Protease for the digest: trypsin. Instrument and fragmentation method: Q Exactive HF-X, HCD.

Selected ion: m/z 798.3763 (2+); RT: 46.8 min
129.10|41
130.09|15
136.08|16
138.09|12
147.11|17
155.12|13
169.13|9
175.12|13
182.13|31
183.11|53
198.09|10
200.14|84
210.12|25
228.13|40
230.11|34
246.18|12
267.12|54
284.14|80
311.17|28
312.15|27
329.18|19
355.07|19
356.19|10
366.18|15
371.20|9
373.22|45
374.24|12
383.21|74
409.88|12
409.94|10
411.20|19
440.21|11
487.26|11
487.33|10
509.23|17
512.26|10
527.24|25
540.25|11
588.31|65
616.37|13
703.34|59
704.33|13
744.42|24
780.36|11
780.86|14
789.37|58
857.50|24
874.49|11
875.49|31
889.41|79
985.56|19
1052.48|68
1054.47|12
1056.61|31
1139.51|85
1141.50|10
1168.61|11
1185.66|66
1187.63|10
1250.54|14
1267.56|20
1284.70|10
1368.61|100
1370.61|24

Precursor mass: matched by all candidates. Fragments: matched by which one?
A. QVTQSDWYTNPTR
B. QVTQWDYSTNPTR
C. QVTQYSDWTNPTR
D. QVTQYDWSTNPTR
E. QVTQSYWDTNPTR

Answer: E

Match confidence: 0.99
Matched peaks: y1+ = 175.12, y3+ = 373.22, y4+ = 487.26, y5+ = 588.31, y6+ = 703.34, y7+ = 889.41, y8+ = 1052.48, y9+ = 1139.51, y10+ = 1267.56, y11+ = 1368.61, b2+ = 228.13, b3+ = 329.18, y3-NH3+ = 356.19, y10-NH3+ = 1250.54, b2-H2O+ = 210.12, b3-H2O+ = 311.17, b3-NH3+ = 312.15, b4-NH3+ = 440.21, b5-NH3+ = 527.24, a2+ = 200.14, prec-H2O++ = 789.37, int(TQ) = 230.11, immonium Y = 136.08